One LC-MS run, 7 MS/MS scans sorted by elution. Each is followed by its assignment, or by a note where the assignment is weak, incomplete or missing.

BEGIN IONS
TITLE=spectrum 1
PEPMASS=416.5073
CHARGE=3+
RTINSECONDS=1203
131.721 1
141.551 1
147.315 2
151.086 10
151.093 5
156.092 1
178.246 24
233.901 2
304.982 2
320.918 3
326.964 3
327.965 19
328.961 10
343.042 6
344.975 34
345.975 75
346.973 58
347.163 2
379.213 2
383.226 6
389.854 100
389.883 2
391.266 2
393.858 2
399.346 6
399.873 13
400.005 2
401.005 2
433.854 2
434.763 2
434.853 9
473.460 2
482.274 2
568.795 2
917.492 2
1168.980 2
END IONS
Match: none found

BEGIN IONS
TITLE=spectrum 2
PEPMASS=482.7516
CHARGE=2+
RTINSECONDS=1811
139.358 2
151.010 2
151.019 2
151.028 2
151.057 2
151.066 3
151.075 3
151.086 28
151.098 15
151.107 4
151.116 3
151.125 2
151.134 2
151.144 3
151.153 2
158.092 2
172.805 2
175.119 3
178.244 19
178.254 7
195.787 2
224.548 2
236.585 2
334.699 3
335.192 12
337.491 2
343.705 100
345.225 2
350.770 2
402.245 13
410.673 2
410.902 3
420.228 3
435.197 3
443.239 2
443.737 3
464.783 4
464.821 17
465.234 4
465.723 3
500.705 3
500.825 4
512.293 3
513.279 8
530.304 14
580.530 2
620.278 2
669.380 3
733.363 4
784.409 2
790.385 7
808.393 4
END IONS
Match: YDRQGIGR, highly likely
Mods: none
Formula: C40H65N15O13
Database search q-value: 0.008
Organism: Homo sapiens
Peak assignments:
158.092	y1-NH3
175.119	y1
335.192	y6-NH3 2+
343.705	y6 2+
345.225	y3
402.245	y4
435.197	b3
513.279	y5-NH3
530.304	y5
620.278	b5
669.380	y6-NH3
733.363	b6
784.409	y7-NH3
790.385	b7

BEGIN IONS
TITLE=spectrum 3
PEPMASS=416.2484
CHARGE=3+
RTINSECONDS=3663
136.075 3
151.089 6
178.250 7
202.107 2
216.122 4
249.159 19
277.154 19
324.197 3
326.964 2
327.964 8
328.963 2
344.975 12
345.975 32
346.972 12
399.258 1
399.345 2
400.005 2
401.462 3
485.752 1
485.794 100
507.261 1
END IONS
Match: IYPSKWIARL, less likely
Peak assignments:
136.075	imm Y
249.159	a2
277.154	b2
324.197	y8 3+
485.794	y8 2+

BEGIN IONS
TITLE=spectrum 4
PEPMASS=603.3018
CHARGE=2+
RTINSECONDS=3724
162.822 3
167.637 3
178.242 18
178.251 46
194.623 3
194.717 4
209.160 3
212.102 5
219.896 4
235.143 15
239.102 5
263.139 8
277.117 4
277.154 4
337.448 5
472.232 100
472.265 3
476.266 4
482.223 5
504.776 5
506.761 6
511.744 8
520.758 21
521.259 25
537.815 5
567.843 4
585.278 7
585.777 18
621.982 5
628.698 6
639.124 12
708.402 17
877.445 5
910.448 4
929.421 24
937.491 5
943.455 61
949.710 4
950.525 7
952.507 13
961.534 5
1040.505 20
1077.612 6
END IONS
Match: not identified

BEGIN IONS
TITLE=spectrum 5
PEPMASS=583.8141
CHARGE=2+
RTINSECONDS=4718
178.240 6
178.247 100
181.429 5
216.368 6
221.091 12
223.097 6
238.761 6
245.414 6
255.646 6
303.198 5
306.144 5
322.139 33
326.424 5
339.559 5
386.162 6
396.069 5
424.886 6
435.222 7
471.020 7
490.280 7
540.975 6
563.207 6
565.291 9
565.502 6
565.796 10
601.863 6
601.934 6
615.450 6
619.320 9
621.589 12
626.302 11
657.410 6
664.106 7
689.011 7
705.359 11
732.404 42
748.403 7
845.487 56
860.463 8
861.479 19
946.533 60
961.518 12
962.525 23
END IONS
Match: GYTLQGKWIT, highly likely
Mods: none
Formula: C55H83N13O15
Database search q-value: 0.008
Organism: Homo sapiens
Peak assignments:
221.091	b2
322.139	b3
435.222	b4
732.404	y6
748.403	b7
845.487	y7
946.533	y8

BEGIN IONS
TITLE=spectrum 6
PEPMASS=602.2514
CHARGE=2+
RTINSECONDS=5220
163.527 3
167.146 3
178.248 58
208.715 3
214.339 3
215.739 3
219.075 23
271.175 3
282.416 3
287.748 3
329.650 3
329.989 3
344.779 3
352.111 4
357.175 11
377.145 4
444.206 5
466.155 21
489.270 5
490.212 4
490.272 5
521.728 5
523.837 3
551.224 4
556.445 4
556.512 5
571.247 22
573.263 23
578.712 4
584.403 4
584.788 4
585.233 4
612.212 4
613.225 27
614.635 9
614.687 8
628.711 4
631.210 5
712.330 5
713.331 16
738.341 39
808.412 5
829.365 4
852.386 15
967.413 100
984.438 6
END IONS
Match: no peptide assigned

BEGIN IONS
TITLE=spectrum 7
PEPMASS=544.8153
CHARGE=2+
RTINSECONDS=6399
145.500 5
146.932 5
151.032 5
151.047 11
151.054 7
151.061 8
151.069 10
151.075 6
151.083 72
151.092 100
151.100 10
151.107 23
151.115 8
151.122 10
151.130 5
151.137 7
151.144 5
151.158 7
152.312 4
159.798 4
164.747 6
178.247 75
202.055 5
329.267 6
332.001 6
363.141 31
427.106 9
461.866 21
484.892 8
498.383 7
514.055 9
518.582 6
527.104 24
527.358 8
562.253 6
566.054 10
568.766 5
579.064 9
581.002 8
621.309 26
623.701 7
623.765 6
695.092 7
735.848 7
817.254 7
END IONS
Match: not identified

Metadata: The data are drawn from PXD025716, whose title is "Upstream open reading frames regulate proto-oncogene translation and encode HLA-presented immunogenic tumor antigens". This one is from Homo sapiens. Sample details: material: CD34-enriched hematopoietic progenitor cells from mobilized blood; clinical group: benign (no hematological malignancy); extract: HLA class I peptides (W6/32 immunoaffinity); method: nano-LC-MS/MS, Orbitrap Fusion Lumos, CID, positive. The analysis was done without digesting the sample with a protease. The fragmentation method was CID.